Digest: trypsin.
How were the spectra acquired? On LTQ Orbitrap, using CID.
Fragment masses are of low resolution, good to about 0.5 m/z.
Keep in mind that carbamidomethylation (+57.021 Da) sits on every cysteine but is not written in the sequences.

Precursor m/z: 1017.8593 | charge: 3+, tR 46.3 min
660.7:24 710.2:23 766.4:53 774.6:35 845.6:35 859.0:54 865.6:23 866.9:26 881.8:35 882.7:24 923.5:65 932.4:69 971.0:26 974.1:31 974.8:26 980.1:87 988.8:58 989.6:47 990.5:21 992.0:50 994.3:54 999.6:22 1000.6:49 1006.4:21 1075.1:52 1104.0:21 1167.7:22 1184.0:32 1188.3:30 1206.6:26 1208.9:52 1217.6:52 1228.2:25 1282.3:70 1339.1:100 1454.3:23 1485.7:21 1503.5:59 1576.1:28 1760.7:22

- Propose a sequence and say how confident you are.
  GAHQVTETGIVLNNNPAFLTEQVENSLR (0.99)

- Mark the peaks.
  [(1339.1, "b25^2"), (980.1, "y17^2"), (1282.3, "b24^2"), (932.4, "b18^2"), (923.5, "y16^2"), (1503.5, "y13"), (988.8, "b19^2"), (994.3, "b10"), (859.0, "b17^2"), (1217.6, "b23^2"), (1075.1, "y9"), (774.6, "b15^2"), (974.1, "y8"), (1188.3, "y10"), (866.9, "y15^2"), (971.0, "y17-H2O^2"), (1206.6, "b12"), (660.7, "b13^2"), (1167.7, "b22^2"), (1485.7, "y13-H2O"), (1104.0, "b21^2")]